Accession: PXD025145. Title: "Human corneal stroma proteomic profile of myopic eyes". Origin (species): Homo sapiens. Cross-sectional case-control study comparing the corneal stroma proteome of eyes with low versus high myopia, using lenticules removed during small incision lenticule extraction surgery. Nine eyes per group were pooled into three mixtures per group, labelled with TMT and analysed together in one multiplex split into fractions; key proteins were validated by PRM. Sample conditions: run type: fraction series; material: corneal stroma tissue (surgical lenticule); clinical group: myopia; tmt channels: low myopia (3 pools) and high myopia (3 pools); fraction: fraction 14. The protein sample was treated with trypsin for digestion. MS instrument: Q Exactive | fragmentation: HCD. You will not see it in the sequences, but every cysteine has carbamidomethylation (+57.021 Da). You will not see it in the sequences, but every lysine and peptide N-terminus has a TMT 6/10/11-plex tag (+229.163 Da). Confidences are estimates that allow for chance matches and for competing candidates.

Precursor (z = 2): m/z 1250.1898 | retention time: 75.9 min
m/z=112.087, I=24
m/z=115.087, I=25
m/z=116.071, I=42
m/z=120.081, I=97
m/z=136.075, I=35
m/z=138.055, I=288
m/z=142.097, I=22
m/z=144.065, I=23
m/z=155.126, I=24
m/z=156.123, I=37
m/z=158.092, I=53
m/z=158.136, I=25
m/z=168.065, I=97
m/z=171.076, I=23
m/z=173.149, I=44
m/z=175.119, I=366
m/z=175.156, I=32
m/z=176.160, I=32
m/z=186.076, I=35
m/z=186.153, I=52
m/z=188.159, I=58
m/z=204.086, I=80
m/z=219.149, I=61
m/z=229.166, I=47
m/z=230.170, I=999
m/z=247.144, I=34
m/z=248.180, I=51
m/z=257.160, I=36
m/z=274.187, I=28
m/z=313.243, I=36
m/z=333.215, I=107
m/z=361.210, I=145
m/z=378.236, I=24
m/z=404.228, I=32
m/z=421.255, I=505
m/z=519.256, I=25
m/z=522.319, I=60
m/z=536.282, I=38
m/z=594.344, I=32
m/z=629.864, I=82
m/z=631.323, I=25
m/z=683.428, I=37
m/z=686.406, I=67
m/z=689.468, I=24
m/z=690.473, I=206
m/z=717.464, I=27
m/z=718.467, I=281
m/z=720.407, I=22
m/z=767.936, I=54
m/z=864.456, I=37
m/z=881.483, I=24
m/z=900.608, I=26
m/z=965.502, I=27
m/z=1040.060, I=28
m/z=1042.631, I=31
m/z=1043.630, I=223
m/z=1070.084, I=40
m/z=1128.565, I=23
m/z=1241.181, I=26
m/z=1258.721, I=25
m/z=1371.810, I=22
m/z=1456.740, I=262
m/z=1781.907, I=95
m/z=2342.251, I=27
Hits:
#1 MKPLDGSALYTGSALDFVR (99%)
Modified residues: only the fixed ones | Formula: C107[13C]8H185N25[15N]2O32S | Matched intensity: 74% | Bonds covered: 12 of 18 | Protein's organism: Homo sapiens | Observed mass: 2498.365 Da
Marked peaks:
imm(R-NH3)	112.087
imm(F)	120.081
imm(Y)	136.075
y1-NH3	158.092
y1	175.119
int(FV-CO)	219.149
intact tag	230.170
int(FV)	247.144
y2-NH3	257.160
y2	274.187
a1	333.215
b1	361.210
y3-NH3	404.228
y3	421.255
y4-NH3	519.256
y4	536.282
int(KPLD)	683.428
b9²⁺	686.406
a2	690.473
b2	718.467
y6	720.407
b10²⁺	767.936
y8	864.456
b13-H2O²⁺	881.483
y9	965.502
b16²⁺	1040.060
b5	1043.630
y18²⁺	1070.084
y10	1128.565
precursor-H2O²⁺	1241.181
b8	1258.721
b9	1371.810
y14	1456.740
y17	1781.907